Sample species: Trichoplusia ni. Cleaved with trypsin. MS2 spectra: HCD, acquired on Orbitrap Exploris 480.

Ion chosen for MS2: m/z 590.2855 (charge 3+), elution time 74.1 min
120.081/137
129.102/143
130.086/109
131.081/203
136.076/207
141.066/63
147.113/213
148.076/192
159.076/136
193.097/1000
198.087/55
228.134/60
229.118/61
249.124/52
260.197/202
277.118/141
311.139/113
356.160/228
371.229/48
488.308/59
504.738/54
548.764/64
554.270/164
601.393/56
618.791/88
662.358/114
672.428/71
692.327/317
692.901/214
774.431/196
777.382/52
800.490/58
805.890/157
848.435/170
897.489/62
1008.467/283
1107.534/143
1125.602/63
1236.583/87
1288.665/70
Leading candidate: GTGGIFEVC[Carbamidomethyl]WNSRGTK
Confidence: very high, 99%
Calculated mass: 1767.8363 Da
Precursor mass error: -0.9 ppm
Matched intensity: 51%
Bond coverage: 9 of 15
Protein match: F-box-like/WD repeat-containing protein TBL1XR1 (LOC113492719, A0A7E5VCX7)
Species: Trichoplusia ni
Observed mass: 1767.835 Da
Interpreted peaks: 120.081 -> immonium F | 129.102 -> y1-H2O | 130.086 -> y1-NH3 | 131.081 -> a2 | 141.066 -> b2-H2O | 147.113 -> y1 | 159.076 -> b2 | 198.087 -> b3-H2O | 228.134 -> int. GGI | 229.118 -> int. EV | 249.124 -> int. FE-CO | 277.118 -> int. FE | 504.738 -> y8++ | 554.270 -> y9++ | 618.791 -> y10++ | 662.358 -> y6 | 692.327 -> y11++ | 777.382 -> y13++ | 805.890 -> y14++ | 848.435 -> y7 | 1008.467 -> y8 | 1107.534 -> y9 | 1236.583 -> y10